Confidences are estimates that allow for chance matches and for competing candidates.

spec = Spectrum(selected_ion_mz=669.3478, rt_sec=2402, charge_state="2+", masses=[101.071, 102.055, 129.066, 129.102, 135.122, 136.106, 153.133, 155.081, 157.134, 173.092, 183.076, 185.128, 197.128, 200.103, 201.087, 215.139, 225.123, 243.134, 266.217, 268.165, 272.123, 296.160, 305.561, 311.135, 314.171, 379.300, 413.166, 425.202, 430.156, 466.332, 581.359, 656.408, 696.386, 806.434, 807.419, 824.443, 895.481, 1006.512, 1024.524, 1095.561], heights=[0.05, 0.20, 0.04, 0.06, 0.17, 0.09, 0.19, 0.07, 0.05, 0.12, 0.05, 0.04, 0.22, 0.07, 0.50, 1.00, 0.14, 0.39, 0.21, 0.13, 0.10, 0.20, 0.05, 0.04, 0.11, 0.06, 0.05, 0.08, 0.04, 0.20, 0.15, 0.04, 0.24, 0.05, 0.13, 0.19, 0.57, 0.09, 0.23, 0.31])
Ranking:
- ELAEAQDDSILK[Label:13C(6)] (0.99)
Theoretical neutral mass: 1336.6818 Da; Share of listed intensity explained: 90%; Backbone bonds with an ion: 10 of 11; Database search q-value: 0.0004; Organism: Mus musculus; Precursor neutral mass: 1336.681 Da; Stretches of unproven order: E1-L2
Fragment matches: 101.071 (immonium Q) | 102.055 (a1) | 135.122 (y1-H2O) | 136.106 (y1-NH3) | 153.133 (y1) | 157.134 (internal LA-CO) | 173.092 (internal AE-CO) | 183.076 (internal AE-H2O) | 185.128 (internal LA) | 200.103 (internal AQ) | 201.087 (internal AE) | 215.139 (a2) | 225.123 (b2-H2O) | 243.134 (b2) | 266.217 (y2) | 272.123 (internal AEA) | 296.160 (b3-H2O) | 314.171 (b3) | 379.300 (y3) | 425.202 (b4-H2O) | 430.156 (internal AQDD) | 466.332 (y4) | 581.359 (y5) | 696.386 (y6) | 806.434 (y7-H2O) | 807.419 (y7-NH3) | 824.443 (y7) | 895.481 (y8) | 1006.512 (y9-H2O) | 1024.524 (y9) | 1095.561 (y10)

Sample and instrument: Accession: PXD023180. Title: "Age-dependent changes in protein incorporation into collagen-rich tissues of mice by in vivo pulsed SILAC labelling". Origin (species): Mus musculus. Experimental condition: treatment: pulsed SILAC heavy lysine diet. The digesting enzyme was trypsin. For these spectra the fragmentation method was HCD.